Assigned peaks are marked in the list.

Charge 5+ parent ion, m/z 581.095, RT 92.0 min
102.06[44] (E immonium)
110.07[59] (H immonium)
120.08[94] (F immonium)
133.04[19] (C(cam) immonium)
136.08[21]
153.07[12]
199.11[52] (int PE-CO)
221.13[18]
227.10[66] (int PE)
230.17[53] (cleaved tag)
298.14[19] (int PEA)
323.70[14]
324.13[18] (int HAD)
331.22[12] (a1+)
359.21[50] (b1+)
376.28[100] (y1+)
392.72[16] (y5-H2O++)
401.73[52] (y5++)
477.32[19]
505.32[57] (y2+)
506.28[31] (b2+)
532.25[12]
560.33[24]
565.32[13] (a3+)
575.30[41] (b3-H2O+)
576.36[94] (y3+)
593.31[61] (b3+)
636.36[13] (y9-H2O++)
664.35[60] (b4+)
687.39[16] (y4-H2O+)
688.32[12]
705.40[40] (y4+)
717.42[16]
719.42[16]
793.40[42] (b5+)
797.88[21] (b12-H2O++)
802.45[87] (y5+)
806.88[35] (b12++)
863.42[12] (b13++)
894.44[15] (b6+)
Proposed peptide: [TMT6plex]-EFSAETFTFHADLC[Carbamidomethyl]TLPEAEK[TMT6plex]
Probability: 99%
Molecular formula: C125[13C]8H199N27[15N]2O41S; Calculated mass: 2900.4308 Da; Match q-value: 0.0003; Protein: Albumin (ALB, P49064); Position in protein: 525-545; Taxon: Felis catus; Measured neutral mass: 2900.439 Da

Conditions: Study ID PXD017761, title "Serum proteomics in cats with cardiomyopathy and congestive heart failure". Species: Felis catus. The protease used was trypsin. Measured on Q Exactive.